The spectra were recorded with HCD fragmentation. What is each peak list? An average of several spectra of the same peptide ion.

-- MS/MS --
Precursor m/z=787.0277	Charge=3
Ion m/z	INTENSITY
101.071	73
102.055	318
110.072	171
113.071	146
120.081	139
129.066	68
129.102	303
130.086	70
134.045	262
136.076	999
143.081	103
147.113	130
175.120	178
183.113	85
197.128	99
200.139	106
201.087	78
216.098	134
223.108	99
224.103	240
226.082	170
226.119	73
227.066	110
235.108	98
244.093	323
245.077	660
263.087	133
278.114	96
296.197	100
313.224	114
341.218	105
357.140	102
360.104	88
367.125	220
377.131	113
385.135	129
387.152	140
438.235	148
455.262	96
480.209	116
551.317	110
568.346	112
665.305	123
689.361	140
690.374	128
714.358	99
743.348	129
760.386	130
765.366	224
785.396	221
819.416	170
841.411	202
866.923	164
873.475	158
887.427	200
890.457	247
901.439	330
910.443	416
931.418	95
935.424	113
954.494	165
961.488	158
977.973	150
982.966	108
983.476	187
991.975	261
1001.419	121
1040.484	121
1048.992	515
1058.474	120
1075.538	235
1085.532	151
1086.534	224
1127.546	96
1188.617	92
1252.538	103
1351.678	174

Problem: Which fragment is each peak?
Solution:
y(1): 134.045
y(2): 263.087
y(3): 377.131
b(2): 129.066
b(4): 341.218
b(5): 455.262
b(6): 568.346
b(15)(2+): 785.396
b(16)(2+): 866.923
b(17)(2+): 910.443
b(18)(2+): 991.975
b(19)(2+): 1048.992
y(2)-H2O: 245.077
y(3)-NH3: 360.104
y(17)-NH3(2+): 1001.419
b(5)-NH3: 438.235
b(6)-NH3: 551.317
b(17)-H2O(2+): 901.439
b(18)-H2O(2+): 982.966
b(19)-NH3(2+): 1040.484
a(2): 101.071
a(3): 200.139
a(4): 313.224
int. NE-CO: 216.098
int. NE-H2O: 226.082
int. NE: 244.093
int. YN: 278.114
imm E: 102.055
imm Y: 136.076
b(18)-H2O(2+) M+1: 983.476

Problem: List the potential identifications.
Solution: AGVLNLGDKDLSRDDYSYNED - 99%

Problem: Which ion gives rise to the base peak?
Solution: m/z 136.076: imm Y, the immonium ion of tyrosine.